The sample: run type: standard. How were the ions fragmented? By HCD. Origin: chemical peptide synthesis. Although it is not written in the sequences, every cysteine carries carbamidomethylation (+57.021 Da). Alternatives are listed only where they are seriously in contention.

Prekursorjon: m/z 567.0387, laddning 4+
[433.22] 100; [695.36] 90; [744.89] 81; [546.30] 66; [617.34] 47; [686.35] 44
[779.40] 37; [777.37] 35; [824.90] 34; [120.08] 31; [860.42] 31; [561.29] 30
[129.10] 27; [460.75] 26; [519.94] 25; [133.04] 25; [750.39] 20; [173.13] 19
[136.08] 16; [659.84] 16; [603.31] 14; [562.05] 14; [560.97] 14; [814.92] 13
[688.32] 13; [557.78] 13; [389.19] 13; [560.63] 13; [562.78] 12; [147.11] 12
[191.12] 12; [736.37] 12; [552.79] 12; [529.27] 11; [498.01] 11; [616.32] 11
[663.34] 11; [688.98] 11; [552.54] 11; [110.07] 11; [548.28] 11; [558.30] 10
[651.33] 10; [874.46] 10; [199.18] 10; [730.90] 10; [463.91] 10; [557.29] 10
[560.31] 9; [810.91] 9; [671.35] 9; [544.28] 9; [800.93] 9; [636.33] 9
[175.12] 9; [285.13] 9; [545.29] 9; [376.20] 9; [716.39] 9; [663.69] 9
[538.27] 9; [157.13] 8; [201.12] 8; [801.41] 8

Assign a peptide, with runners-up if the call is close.
1. FHYHTLRLYSAVCALGNSR, 0.99

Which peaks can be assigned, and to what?
y1 175.12, y3 376.20, y4 433.22, y5 546.30, y6 617.34, y7 777.37, y7 2+ 389.19, b2 285.13, b9 2+ 616.32, b10 2+ 659.84, b11 2+ 695.36, b11 3+ 463.91, b12 2+ 744.89, b13 2+ 824.90, b14 2+ 860.42, y5-NH3 529.27, b10-NH3 2+ 651.33, b11-H2O 2+ 686.35, b12-NH3 2+ 736.37, precursor-NH3 4+ 562.78, imm H 110.07, imm F 120.08, imm C(cam) 133.04, imm Y 136.08